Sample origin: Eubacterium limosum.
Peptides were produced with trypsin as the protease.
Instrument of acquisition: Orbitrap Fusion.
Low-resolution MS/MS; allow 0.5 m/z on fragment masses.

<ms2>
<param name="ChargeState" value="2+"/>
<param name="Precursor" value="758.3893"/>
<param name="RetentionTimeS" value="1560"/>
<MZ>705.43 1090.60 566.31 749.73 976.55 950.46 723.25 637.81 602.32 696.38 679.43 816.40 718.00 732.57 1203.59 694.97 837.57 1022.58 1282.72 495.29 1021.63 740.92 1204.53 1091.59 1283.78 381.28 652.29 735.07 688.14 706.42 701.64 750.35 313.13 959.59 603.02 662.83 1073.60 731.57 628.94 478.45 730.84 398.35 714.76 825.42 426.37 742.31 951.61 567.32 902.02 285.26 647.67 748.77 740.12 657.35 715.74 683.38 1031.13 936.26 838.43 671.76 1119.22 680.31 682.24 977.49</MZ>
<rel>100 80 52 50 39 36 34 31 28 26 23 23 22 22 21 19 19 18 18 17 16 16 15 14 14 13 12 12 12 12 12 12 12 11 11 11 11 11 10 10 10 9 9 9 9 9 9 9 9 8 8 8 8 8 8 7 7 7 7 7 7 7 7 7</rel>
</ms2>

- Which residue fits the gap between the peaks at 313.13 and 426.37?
  Delta = 113.24; match: leucine or isoleucine (L/I) (residue mass 113.08).

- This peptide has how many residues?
  14 residues in total.

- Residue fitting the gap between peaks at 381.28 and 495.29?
  The gap comes to 114.01. The residue that fits is asparagine (N), residue mass 114.04.

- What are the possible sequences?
  AGLALNC[+57.0215]HIANFSK - 99%

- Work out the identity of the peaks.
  [(381.28, "y3 +FSK"), (495.29, "y4 +N"), (566.31, "y5 +A"), (679.43, "y6 +I"), (816.40, "y7 +H"), (976.55, "y8 +C[+57.0215]"), (1090.60, "y9 +N"), (1203.59, "y10 +L"), (602.32, "y10++"), (637.81, "y11++ +A"), (723.25, "y13++ +GL"), (313.13, "b4"), (426.37, "b5 +L"), (837.57, "b8 +NC[+57.0215]H"), (950.46, "b9 +I"), (1021.63, "b10 +A"), (1282.72, "b12 +NF"), (682.24, "b7-H2O"), (683.38, "b7-NH3"), (285.26, "a4"), (398.35, "a5"), (749.73, "precursor-H2O++"), (567.32, "y5 M+1"), (680.31, "y6 M+1"), (838.43, "b8 M+1"), (951.61, "b9 M+1"), (977.49, "y8 M+1"), (1091.59, "y9 M+1"), (1204.53, "y10 M+1"), (1283.78, "b12 M+1")]

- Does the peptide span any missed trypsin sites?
  No, none.

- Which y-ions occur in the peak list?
  y3, y4, y5, y6, y7, y8, y9, y10, y11 and y13.

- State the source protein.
  Aspartyl/glutamyl-tRNA(Asn/Gln) amidotransferase subunit B (gatB, A0ABT5UP60), residues 62 to 75; the same sequence is also encoded elsewhere (other genes: 1).

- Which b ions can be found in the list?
  b4, b5, b8, b9, b10 and b12.